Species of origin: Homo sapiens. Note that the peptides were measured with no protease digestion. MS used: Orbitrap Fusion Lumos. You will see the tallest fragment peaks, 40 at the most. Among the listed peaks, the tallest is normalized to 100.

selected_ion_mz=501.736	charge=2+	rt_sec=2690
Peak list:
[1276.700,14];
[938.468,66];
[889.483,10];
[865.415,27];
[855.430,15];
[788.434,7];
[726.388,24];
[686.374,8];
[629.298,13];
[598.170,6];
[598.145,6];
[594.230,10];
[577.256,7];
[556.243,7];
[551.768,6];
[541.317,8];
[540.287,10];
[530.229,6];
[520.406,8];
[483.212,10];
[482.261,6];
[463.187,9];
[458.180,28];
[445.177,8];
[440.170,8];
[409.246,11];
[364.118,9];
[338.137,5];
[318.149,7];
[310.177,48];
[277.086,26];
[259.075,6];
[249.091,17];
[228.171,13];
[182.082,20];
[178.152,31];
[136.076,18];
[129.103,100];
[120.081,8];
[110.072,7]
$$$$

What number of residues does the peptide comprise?
It contains 8 residues.

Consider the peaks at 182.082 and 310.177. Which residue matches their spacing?
It works out to 128.095, which fits lysine (K) (residue mass 128.095).

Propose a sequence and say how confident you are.
M(ox)ESVMVKY
Confidence in the match: 99%
Alternative assignments: none close

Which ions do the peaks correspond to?
310.177 y2
277.086 b2
726.388 y6
182.082 y1
136.076 imm Y
249.091 a2
855.430 y7
629.298 b6-CH4SO
409.246 y3
540.287 y4
594.230 b5
364.118 b3
463.187 b4
445.177 b4-H2O
318.149 int SVM
530.229 b5-CH4SO
259.075 b2-H2O